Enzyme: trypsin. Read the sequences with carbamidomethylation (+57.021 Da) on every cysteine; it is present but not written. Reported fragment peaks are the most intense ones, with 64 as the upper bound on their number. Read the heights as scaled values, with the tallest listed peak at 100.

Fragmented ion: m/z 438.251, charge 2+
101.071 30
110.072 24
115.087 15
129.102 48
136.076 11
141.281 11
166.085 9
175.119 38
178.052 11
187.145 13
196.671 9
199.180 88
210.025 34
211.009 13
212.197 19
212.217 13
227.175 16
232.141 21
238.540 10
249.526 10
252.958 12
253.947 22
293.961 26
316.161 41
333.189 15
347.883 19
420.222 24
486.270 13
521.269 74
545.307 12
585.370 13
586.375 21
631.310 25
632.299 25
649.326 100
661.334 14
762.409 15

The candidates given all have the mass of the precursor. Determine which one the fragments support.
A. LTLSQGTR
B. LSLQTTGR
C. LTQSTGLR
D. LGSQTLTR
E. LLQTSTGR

Result: E, LLQTSTGR. The matched b and y ions number 3 for A, 4 for B, 2 for C, 2 for D and 8 for E.

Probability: 98%
Ion assignments:
- Q immonium, 101.071
- y1, 175.119
- a2, 199.180
- b2, 227.175
- y2, 232.141
- y3-NH3, 316.161
- y3, 333.189
- y4, 420.222
- y5, 521.269
- y6-H2O, 631.310
- y6-NH3, 632.299
- y6, 649.326
- y7, 762.409